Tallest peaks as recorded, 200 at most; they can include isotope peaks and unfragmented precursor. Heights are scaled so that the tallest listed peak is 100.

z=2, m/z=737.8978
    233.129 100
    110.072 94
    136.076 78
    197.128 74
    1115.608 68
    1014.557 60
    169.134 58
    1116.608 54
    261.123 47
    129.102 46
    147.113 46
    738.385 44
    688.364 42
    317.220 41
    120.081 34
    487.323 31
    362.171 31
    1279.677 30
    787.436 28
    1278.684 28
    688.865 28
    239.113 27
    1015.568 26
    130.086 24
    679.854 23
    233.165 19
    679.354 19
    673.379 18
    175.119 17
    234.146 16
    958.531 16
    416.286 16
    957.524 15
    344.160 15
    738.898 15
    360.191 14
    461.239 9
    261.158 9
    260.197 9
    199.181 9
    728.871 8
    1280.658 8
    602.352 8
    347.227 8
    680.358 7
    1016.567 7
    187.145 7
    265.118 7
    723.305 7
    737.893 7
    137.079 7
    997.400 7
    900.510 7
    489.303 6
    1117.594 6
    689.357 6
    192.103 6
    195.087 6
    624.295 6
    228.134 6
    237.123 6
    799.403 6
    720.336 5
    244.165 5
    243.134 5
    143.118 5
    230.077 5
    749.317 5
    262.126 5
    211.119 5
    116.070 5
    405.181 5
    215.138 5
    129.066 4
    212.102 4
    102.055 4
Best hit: VPYTGGLNAEGVGLK (99%)
PTMs: none
Chemical formula: C66H107N17O21
Theoretical neutral mass: 1473.7827 Da
Share of listed intensity explained: 69%
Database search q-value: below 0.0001
Measured neutral mass: 1473.781 Da
Labelled peaks: 147.113: y1 +K, 260.197: y2 +L, 317.220: y3 +G, 416.286: y4 +V, 602.352: y6 +EG, 673.379: y7 +A, 787.436: y8 +N, 900.510: y9 +L, 957.524: y10 +G, 1014.557: y11 +G, 1115.608: y12 +T, 1278.684: y13 +Y, 197.128: b2 +VP, 360.191: b3 +Y, 461.239: b4 +T, 688.364: b7 +GGL, 129.102: y1-H2O, 130.086: y1-NH3, 679.354: y14-H2O²⁺, 679.854: y14-NH3²⁺, 169.134: a2, 737.893: precursor²⁺, 228.134: int. LN, 233.129: int. PY-CO, 237.123: int. YT-CO, 261.123: int. PY, 265.118: int. YT, 344.160: int. PYT-H2O, 362.171: int. PYT, 102.055: imm(E), 136.076: imm(Y), 137.079: imm(Y) iso1, 262.126: int. PY iso1, 680.358: y14-NH3²⁺ iso1, 958.531: y10 iso1, 1015.568: y11 iso1, 1016.567: y11 iso2, 1116.608: y12 iso1, 1279.677: y13 iso1

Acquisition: Cleavage enzyme: trypsin. The instrument in this experiment was Q Exactive.